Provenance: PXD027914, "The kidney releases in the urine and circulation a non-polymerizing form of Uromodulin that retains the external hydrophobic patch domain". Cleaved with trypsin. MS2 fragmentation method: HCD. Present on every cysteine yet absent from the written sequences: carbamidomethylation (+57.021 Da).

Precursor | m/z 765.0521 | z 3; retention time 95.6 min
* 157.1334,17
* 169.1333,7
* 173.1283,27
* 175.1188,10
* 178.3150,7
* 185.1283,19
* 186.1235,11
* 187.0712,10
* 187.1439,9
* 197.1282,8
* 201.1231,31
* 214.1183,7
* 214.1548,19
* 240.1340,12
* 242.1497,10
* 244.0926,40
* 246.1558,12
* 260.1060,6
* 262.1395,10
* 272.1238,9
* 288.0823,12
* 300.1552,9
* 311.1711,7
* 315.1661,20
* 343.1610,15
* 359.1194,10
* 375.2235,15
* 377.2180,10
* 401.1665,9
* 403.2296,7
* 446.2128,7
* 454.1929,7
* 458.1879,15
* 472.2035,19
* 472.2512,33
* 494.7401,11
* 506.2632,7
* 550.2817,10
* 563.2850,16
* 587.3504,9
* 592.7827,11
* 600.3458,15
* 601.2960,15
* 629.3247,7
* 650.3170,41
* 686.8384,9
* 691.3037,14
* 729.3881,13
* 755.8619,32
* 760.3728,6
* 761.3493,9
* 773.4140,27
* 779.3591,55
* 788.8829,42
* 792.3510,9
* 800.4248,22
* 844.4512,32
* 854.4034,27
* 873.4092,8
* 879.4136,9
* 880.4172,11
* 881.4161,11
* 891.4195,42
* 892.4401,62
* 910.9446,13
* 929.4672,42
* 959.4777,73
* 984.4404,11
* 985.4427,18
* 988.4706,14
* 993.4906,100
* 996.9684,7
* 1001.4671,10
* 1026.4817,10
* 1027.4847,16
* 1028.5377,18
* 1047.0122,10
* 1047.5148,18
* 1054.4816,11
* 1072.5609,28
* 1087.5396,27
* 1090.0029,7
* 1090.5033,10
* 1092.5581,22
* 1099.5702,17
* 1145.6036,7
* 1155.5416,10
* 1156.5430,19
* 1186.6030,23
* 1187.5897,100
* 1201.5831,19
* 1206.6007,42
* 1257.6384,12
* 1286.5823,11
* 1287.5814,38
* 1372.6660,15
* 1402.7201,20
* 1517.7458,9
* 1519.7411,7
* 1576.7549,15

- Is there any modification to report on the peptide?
  No reportable modification.

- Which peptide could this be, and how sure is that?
  VTGFENKDPVNVTLESGMLDK
ID confidence: very high
Lower-ranked matches: -

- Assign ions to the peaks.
  - 173.1283: a2
- 201.1231: b2
- 240.1340: b3-H2O
- 262.1395: y2
- 311.1711: internal PVN
- 315.1661: internal NVT
- 375.2235: y3
- 446.2128: b8^2
- 494.7401: b9^2
- 506.2632: y4
- 563.2850: y5
- 592.7827: b11-NH3^2
- 601.2960: b11^2
- 650.3170: y6
- 761.3493: y7-H2O
- 779.3591: y7
- 873.4092: b8-H2O
- 891.4195: b8
- 892.4401: y8
- 988.4706: b9
- 993.4906: y9
- 1047.0122: y19^2
- 1047.5148: y19^2 iso1
- 1087.5396: b10
- 1092.5581: y10
- 1201.5831: b11
- 1206.6007: y11
- 1402.7201: y13
- 1517.7458: y14
Likely also present: IADGDLMGFDASAVEAEKPEAR [z=3] - y1 175.1188, b2 185.1283, y2 246.1558, b3 300.1552, b5 472.2035, y4 472.2512, y5 600.3458, y6 729.3881, y7 800.4248, y8 929.4672, y9 1028.5377, y10 1099.5702, y11 1186.6030, y12 1257.6384, y13 1372.6660, y14 1519.7411, y15 1576.7549